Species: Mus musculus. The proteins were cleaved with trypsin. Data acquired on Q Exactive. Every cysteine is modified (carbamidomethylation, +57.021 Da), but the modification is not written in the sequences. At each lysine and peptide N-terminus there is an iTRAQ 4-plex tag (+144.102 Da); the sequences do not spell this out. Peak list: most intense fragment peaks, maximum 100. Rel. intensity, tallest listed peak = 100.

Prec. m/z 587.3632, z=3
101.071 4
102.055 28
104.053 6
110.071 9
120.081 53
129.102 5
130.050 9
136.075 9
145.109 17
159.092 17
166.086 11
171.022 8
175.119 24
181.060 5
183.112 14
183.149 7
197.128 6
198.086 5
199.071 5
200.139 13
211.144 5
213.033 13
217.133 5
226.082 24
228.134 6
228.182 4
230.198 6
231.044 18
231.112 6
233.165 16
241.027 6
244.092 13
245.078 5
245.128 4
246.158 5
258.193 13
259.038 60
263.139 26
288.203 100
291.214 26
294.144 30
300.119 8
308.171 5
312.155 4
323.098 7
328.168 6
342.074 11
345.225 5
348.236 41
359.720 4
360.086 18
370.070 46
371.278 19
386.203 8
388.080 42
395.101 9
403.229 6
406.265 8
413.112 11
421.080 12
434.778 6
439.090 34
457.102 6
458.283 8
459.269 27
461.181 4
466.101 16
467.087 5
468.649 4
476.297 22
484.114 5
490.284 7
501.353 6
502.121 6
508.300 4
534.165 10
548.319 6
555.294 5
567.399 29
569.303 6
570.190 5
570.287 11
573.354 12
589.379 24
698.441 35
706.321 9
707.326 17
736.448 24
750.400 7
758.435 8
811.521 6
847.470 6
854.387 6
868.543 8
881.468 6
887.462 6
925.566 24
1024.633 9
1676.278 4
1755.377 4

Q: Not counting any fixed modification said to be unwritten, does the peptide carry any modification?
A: Negative.

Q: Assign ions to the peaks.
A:
291.214: y1
348.236: y2
476.297: y3
589.379: y4
736.448: y5
258.193: b1
371.278: b2
567.399: b4
698.441: b5
811.521: b6
868.543: b7
925.566: b8
1024.633: b9
458.283: y3-18
459.269: y3-17
230.198: a1
228.134: LGG internal
328.168: PVM internal
555.294: PVMLGG internal
101.071: immonium Q
104.053: immonium M
120.081: immonium F
145.109: intact tag

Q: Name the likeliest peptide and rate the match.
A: LIPVMLGGVFIQGK
How sure: 99%

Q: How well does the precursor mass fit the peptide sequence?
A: Calculated m/z 587.3631 implies an error of +0.2 ppm.

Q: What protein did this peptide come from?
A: Adenosine 3'-phospho 5'-phosphosulfate transporter 2 (Slc35b3, Q922Q5), residues 148 to 161.